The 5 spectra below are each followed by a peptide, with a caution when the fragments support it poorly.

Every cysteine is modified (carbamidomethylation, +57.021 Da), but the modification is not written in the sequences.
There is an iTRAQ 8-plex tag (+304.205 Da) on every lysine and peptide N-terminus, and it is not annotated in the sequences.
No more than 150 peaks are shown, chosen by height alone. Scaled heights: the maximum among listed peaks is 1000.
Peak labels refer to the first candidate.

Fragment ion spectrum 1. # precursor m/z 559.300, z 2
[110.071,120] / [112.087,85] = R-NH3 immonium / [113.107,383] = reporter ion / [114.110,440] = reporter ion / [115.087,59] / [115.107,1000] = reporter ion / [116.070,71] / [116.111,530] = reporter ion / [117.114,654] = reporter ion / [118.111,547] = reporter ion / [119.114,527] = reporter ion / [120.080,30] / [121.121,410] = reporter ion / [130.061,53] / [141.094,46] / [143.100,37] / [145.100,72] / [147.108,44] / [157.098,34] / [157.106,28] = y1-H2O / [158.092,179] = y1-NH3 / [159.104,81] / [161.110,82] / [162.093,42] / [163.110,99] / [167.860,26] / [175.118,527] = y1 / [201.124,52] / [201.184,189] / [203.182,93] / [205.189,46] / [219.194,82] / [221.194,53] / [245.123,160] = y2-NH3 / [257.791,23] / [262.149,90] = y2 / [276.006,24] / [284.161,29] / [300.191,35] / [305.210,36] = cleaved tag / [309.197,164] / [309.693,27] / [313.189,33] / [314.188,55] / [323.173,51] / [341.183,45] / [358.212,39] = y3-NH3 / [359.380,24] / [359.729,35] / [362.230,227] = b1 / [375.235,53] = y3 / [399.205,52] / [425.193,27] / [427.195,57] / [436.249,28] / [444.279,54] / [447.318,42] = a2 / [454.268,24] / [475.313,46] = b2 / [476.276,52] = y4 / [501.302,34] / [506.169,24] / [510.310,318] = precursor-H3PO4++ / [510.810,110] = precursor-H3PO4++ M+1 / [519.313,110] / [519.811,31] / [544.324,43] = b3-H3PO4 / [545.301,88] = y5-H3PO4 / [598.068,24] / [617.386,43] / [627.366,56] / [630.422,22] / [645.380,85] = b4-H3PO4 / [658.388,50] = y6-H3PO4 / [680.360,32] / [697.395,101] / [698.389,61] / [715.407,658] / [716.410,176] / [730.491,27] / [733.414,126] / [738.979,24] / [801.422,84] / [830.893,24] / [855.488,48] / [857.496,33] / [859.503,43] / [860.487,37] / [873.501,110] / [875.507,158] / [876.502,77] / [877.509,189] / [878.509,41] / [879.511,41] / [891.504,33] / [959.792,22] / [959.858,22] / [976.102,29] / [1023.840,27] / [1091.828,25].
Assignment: GIS[Phospho]TLSR
Posterior probability: 90%
Theoretical neutral mass: 1116.5847 Da; Source protein: HSF-type DNA-binding domain-containing protein (PHATRDRAFT_42824, B7FPP2)

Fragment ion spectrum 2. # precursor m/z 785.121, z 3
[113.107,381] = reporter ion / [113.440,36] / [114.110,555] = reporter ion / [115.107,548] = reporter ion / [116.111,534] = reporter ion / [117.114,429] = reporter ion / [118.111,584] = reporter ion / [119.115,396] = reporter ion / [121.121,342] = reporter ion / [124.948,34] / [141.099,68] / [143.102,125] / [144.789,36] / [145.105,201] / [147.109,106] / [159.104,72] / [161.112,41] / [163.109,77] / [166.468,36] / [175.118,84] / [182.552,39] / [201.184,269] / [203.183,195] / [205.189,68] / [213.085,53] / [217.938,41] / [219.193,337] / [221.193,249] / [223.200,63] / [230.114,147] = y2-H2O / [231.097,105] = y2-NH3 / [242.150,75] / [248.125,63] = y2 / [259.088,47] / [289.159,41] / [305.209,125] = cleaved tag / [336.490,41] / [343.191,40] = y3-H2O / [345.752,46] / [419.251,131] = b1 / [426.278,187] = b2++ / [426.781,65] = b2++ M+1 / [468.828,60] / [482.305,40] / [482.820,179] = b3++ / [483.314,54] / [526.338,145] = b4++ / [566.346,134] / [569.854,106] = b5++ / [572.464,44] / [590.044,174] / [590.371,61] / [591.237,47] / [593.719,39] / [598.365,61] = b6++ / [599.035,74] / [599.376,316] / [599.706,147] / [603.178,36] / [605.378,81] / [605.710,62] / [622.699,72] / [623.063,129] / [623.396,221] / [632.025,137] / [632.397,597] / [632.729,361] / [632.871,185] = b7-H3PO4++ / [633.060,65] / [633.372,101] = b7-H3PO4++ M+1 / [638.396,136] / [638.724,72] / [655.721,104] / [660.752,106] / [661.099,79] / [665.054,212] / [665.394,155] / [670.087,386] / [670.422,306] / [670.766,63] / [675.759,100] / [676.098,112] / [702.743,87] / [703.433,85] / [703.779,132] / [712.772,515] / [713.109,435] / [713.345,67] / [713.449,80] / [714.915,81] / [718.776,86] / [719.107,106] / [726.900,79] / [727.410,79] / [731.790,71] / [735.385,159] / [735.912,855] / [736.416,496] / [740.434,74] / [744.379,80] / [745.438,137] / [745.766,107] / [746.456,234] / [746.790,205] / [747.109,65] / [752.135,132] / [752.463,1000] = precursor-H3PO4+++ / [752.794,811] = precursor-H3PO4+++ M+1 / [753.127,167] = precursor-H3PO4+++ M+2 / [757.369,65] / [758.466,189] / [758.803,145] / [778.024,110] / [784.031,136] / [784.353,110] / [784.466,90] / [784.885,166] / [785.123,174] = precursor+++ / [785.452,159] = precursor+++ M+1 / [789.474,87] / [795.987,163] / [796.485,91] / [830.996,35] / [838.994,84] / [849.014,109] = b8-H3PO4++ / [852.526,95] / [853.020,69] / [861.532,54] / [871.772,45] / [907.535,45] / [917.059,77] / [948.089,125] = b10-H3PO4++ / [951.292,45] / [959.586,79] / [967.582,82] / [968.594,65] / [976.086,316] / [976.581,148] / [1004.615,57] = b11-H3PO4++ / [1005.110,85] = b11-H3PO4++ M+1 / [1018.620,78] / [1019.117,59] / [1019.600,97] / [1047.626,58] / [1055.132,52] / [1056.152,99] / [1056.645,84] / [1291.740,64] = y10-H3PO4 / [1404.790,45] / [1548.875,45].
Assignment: NKLSSGS[Phospho]KVVLQT
Posterior probability: 95%
Theoretical neutral mass: 2352.3546 Da; Source protein: Uncharacterized protein (PTTT1_LOCUS49215, A0A8J9SFY0)

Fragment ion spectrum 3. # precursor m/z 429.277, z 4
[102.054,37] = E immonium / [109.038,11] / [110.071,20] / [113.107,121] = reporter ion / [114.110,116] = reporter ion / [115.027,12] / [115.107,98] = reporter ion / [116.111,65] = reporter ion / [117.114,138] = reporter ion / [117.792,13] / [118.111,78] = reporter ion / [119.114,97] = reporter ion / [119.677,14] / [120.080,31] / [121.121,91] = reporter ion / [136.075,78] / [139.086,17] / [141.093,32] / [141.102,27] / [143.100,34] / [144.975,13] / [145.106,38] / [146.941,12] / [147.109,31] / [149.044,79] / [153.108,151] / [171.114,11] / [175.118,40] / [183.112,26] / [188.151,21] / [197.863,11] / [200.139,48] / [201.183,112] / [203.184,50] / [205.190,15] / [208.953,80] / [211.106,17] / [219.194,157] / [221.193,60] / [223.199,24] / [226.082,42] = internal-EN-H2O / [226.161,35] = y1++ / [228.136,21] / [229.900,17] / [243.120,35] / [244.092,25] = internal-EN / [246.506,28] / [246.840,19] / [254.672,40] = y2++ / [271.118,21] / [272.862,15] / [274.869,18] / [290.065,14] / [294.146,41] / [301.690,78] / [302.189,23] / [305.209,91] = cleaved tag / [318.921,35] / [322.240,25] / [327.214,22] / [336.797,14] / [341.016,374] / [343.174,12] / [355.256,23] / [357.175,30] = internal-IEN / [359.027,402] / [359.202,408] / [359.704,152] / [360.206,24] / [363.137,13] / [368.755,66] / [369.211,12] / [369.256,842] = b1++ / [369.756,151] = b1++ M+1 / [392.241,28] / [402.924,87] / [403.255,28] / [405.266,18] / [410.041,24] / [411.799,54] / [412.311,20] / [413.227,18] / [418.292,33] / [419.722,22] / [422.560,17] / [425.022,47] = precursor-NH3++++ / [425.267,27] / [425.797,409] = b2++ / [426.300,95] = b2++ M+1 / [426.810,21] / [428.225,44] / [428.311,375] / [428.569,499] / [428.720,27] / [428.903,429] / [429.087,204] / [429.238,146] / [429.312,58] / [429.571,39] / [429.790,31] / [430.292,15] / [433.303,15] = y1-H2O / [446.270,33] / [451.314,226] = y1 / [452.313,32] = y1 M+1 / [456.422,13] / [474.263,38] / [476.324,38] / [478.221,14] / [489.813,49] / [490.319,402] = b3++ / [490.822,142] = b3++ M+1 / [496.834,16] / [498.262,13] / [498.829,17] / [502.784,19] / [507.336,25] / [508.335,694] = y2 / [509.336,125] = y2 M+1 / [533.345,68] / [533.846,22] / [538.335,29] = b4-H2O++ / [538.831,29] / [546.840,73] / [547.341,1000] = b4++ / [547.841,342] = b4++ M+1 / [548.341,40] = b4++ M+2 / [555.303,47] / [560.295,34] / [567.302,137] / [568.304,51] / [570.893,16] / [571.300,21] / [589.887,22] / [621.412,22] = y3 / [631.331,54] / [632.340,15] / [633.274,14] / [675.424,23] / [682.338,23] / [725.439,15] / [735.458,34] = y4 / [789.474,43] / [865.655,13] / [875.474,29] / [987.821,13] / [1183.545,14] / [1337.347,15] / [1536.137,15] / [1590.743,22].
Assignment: KIENIGK
Posterior probability: 85%
Close rivals: something unlisted (15%)
Theoretical neutral mass: 1713.0917 Da; Source protein: Uncharacterized protein (PTTT1_LOCUS27917, A0A8J9SB45)

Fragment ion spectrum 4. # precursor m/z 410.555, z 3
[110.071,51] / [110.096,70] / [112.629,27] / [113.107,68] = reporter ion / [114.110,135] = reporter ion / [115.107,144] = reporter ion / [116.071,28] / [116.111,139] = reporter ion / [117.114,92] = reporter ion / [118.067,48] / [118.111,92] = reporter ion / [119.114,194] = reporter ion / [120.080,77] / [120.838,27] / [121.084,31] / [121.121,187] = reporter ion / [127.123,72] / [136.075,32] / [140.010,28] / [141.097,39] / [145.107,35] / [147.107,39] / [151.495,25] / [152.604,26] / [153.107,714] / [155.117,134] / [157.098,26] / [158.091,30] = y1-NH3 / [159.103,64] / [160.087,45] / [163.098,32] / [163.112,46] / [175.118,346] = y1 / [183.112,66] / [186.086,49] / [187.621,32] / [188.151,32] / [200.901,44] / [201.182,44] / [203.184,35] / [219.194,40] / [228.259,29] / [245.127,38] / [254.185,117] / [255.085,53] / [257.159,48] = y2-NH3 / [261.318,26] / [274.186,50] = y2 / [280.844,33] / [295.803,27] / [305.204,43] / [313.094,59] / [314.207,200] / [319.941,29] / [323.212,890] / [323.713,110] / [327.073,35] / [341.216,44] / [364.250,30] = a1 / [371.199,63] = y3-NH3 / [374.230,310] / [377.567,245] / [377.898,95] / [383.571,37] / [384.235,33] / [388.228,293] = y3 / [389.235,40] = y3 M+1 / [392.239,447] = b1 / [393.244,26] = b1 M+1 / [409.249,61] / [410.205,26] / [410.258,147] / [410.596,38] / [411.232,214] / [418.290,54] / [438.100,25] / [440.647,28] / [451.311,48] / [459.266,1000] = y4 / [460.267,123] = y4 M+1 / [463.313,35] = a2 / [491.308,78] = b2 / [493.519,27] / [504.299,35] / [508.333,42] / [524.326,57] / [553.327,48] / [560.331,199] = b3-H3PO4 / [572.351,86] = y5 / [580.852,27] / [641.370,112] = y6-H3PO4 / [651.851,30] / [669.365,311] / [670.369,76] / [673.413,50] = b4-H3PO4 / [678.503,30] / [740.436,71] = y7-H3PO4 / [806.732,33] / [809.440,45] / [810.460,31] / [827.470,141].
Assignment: SVS[Phospho]LANVR
Posterior probability: 99%
Theoretical neutral mass: 1228.6484 Da; Source protein: Ion transport domain-containing protein (PTTT1_LOCUS45317, A0A8J9SFP1)

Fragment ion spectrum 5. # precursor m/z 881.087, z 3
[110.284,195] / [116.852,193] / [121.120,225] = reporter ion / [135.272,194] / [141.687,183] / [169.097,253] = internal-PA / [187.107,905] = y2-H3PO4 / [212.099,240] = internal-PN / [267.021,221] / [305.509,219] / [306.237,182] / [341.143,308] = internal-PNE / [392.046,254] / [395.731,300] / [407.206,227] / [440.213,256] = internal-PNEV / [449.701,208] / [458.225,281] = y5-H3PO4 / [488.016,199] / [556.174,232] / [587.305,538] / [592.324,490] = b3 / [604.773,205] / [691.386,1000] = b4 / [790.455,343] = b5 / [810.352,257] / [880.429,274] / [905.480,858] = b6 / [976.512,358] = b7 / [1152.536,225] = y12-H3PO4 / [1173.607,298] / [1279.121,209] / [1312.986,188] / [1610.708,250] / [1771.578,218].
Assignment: SEAVVDANTVTPASPNEVDGVS[Phospho]V
Posterior probability: 75%
Close rivals: SEAVVDANTVTPAS[Phospho]PNEVDGVSV (10%); something unlisted (15%)
Source protein: Uncharacterized protein (PHATRDRAFT_45022, B7FVB5)

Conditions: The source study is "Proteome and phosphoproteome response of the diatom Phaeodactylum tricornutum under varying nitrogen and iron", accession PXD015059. Sample from Phaeodactylum tricornutum. The proteins underwent trypsin digestion. Mass spectrometer: LTQ Orbitrap Velos.